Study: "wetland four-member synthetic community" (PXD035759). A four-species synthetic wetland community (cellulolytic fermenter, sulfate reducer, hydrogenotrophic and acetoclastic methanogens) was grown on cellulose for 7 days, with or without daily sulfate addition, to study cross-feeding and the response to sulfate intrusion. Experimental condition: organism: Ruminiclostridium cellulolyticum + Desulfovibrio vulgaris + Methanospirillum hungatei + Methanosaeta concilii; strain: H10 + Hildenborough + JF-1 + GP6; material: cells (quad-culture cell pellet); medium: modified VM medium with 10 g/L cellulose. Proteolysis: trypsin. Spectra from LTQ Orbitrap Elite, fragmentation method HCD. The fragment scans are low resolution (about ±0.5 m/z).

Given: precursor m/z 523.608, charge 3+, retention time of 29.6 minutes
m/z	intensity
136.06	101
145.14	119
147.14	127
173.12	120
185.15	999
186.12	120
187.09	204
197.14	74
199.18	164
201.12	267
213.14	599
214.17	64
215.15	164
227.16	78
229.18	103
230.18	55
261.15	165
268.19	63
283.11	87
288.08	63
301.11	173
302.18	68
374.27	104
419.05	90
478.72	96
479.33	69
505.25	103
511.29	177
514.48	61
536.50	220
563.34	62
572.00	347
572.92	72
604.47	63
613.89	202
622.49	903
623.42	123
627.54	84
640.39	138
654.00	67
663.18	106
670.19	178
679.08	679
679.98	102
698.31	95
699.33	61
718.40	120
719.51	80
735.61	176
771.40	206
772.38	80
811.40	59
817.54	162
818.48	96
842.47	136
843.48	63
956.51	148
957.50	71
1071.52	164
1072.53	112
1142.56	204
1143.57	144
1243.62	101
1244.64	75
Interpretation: VLITADNAMEHLNK
Estimated confidence: 99%
Other possibilities: none close
Elemental formula: C67H113N19O22S
Theoretical neutral mass: 1567.8028 Da
Bond coverage: 13 of 13
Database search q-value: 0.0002
Source protein: Uncharacterized protein (Ccel_1441, B8I1W9)
Protein's organism: Ruminiclostridium cellulolyticum
Observed mass: 1567.802 Da
Fragment assignments:
* 147.14 = y1 +K
* 261.15 = y2 +N
* 374.27 = y3 +L
* 511.29 = y4 +H
* 640.39 = y5 +E
* 771.40 = y6 +M
* 842.47 = y7 +A
* 956.51 = y8 +N
* 478.72 = y8 2+
* 1071.52 = y9 +D
* 536.50 = y9 2+
* 1142.56 = y10 +A
* 572.00 = y10 2+
* 1243.62 = y11 +T
* 622.49 = y11 2+
* 679.08 = y12 2+ +I
* 735.61 = y13 2+ +L
* 213.14 = b2 +VL
* 185.15 = a2
* 772.38 = y6 iso1
* 843.48 = y7 iso1
* 957.50 = y8 iso1
* 1072.53 = y9 iso1
* 1143.57 = y10 iso1
* 1244.64 = y11 iso1